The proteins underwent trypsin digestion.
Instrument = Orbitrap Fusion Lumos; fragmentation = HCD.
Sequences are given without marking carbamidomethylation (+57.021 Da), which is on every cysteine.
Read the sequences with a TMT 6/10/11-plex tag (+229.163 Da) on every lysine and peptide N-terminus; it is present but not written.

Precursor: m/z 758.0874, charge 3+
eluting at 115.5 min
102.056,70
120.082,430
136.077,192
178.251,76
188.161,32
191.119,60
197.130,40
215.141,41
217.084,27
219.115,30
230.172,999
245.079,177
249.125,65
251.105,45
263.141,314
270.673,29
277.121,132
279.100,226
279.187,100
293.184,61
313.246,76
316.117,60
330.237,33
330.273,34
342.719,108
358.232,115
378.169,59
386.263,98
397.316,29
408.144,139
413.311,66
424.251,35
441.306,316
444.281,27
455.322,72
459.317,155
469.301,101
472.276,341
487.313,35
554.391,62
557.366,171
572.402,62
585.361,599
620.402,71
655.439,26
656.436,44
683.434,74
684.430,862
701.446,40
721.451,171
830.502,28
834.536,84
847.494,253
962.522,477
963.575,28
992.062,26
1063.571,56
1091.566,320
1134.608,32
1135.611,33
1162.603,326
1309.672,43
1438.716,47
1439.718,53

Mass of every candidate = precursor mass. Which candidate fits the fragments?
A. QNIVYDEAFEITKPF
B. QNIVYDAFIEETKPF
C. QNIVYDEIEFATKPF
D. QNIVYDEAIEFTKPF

The answer is A, QNIVYDEAFEITKPF.

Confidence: high
Ion assignments:
102.056	immonium E
120.082	immonium F
136.077	immonium Y
191.119	internal-AF-CO
197.130	internal-IT-H2O
215.141	internal-IT
217.084	internal-DE-CO
219.115	internal-AF
230.172	whole tag
245.079	internal-DE
249.125	internal-FE-CO
251.105	internal-YD-CO
263.141	y2
277.121	internal-FE
279.100	internal-YD
316.117	internal-DEA
330.237	a1
358.232	b1
378.169	internal-VYD
408.144	internal-YDE
441.306	internal-TK-H2O
444.281	a2
455.322	internal-KP
459.317	internal-TK
472.276	b2
554.391	internal-ITK-H2O
557.366	a3
572.402	internal-ITK
585.361	b3
620.402	y3
656.436	a4
684.430	b4
701.446	internal-EITK
721.451	y4
834.536	y5
847.494	b5
962.522	b6
963.575	y6
1063.571	a7
1091.566	b7
1134.608	a8
1135.611	a8 isotope
1162.603	b8
1309.672	b9
1438.716	b10
1439.718	b10 isotope